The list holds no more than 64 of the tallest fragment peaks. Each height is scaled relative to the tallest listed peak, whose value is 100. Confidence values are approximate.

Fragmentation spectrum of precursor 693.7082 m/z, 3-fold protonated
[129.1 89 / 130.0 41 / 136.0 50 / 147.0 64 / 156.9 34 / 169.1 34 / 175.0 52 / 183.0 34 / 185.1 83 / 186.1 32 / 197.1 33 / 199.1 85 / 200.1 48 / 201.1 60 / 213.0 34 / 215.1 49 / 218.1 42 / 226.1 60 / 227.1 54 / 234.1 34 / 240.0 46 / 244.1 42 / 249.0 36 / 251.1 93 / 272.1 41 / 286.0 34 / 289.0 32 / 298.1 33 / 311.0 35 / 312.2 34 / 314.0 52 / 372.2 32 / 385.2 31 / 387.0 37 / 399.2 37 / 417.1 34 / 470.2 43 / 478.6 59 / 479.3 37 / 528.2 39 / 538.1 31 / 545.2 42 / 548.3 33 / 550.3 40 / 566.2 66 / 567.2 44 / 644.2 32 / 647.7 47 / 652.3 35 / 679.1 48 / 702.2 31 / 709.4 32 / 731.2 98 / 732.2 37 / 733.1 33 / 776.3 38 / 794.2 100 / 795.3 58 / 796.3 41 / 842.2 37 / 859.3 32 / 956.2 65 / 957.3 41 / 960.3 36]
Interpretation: LHTTLLDITDPQSVQQAAK - firm
PTMs: none | Molecular formula: C90H151N25O31 | Intensity explained: 32% | Taxon: Homo sapiens | Stretches of unproven order: L1-H2, T3-L5, I8-D10
Labelled peaks:
147.0,y1
218.1,y2
289.0,y3
417.1,y4
545.2,y5
644.2,y6
731.2,y7
859.3,y8
956.2,y9
478.6,y9^2+
251.1,b2
566.2,b5
679.1,b6
794.2,b7
732.2,y7 isotope
795.3,b7 isotope
957.3,y9 isotope

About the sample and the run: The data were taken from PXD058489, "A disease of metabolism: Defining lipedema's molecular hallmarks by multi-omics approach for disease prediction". Species of origin: Homo sapiens. The sample: run type: fraction series; material: subcutaneous adipose tissue; fraction: gel slice 1. Digestion protease: trypsin. The experiment used Orbitrap Fusion Lumos as its mass spectrometer. Fragment m/z values are accurate only to about 0.5.